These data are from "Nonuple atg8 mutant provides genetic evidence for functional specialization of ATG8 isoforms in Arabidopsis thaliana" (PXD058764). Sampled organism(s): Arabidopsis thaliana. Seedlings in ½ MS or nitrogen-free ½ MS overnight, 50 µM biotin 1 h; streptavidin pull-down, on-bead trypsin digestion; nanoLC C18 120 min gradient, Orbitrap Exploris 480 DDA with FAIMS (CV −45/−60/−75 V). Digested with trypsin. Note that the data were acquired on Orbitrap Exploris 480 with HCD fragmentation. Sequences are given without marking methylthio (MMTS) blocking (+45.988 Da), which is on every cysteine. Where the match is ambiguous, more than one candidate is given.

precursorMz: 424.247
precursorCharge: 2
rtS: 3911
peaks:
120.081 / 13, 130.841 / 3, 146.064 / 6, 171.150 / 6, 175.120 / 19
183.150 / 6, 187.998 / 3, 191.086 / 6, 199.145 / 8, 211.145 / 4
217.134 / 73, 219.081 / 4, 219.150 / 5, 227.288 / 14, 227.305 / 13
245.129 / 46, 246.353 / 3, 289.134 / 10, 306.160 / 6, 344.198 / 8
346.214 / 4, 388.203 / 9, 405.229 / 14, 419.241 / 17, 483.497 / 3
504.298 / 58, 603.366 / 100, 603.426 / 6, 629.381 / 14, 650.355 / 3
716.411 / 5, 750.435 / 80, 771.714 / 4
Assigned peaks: y1 +R = 175.120, y2 +M = 306.160, y3 +V = 405.229, y4 +V = 504.298, y5 +V = 603.366, y6 +F = 750.435, b2 +PF = 245.129, b3 +V = 344.198, y2-17 = 289.134, y3-17 = 388.203, a2 = 217.134, int(VV-28) = 171.150, int(VV) = 199.145, int(FVV) = 346.214, immonium F = 120.081
Potential peptides:
1. PFVVVMR [0.99]
Modifications: none | Bonds covered: 6 of 6 | Measured neutral mass: 846.479 Da | Order taken from the database: none